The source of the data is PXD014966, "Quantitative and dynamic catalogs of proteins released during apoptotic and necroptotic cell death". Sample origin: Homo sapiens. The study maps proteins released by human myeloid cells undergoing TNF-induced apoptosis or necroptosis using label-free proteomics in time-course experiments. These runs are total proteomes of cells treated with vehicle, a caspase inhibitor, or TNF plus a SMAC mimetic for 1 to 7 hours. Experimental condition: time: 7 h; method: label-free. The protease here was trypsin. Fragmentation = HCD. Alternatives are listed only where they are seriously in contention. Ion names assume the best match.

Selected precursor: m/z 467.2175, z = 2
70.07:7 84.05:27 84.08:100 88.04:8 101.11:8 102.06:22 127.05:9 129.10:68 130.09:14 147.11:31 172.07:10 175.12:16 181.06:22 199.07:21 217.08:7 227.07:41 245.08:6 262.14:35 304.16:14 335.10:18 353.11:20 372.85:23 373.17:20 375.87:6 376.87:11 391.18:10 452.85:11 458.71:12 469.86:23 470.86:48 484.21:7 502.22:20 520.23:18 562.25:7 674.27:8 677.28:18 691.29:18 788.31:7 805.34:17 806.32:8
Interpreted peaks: y1 +R at 175.12; y2 +E at 304.16; y4 +EE at 562.25; y5 +D at 677.28; y6 +Q at 805.34; y6-NH3 at 788.31; b4-NH3 at 484.21; a1 at 101.11; p-NH3 2+ at 458.71; imm. E-H2O at 84.05; imm. K-NH3 at 84.08; imm. D at 88.04; imm. E at 102.06
Best hit: KQDEEER
Match confidence: probable, 90%
Elemental formula: C36H60N12O17
Backbone bonds with an ion: 5 of 6
Order not fixed by the main ion series: none
Probable co-eluting peptide: EDGNEEDK/2 at m/z 468.18, with y1 at 147.11; b2 at 245.08; y2 at 262.14; y3 at 391.18; y4 at 520.23; y6 at 691.29; y7 at 806.32